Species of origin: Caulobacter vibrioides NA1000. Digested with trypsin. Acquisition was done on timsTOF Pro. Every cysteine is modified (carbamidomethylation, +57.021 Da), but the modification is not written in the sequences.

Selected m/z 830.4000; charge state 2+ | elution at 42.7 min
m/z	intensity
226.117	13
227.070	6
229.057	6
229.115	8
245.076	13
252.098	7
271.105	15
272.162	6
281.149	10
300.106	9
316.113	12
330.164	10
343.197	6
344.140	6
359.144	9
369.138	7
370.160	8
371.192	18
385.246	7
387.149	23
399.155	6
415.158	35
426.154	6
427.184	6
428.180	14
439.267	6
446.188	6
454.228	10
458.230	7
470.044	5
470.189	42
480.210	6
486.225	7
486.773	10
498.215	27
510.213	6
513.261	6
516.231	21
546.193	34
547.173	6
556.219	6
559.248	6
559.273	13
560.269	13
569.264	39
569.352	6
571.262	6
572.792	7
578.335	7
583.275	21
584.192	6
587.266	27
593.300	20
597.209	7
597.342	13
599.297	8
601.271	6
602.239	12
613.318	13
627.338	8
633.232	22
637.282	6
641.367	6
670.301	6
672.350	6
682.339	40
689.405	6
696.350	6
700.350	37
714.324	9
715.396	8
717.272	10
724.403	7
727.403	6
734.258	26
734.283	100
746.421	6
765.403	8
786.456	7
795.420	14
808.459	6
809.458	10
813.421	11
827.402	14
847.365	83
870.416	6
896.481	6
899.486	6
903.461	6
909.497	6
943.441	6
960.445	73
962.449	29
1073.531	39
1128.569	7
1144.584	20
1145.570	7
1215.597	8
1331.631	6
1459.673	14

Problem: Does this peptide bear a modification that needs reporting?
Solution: No reportable modification.

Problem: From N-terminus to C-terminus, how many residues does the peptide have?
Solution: It contains 16 residues.

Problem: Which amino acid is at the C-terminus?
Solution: Aspartate, i.e. D.

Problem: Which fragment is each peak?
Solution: 271.105 is y2 | 415.158 is y4 | 546.193 is y5 | 633.232 is y6 | 734.283 is y7 | 847.365 is y8 | 960.445 is y9 | 1073.531 is y10 | 1144.584 is y11 | 572.792 is y11++ | 1215.597 is y12 | 1459.673 is y14 | 330.164 is b3 | 516.231 is b5 | 587.266 is b6 | 700.350 is b7 | 813.421 is b8 | 599.297 is y12-H2O++ | 427.184 is b4-H2O | 498.215 is b5-H2O | 569.264 is b6-H2O | 682.339 is b7-H2O | 795.420 is b8-H2O | 559.273 is a6 | 245.076 is internal-ED | 316.113 is internal-EDA | 371.192 is internal-DAAL | 387.149 is internal-EDAA

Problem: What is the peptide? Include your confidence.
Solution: TVEDAALLLTSMSGHD, probability 0.99

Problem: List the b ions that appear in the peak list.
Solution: b3, b5, b6, b7 and b8.

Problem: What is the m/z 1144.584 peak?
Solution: m/z 1144.584, ion y11, the last 11 residues (ALLLTSMSGHD), charge 1+.

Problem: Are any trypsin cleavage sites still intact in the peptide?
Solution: None present.

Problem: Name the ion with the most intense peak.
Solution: m/z 734.283 represents y7, namely the last 7 residues (TSMSGHD), charge 1+.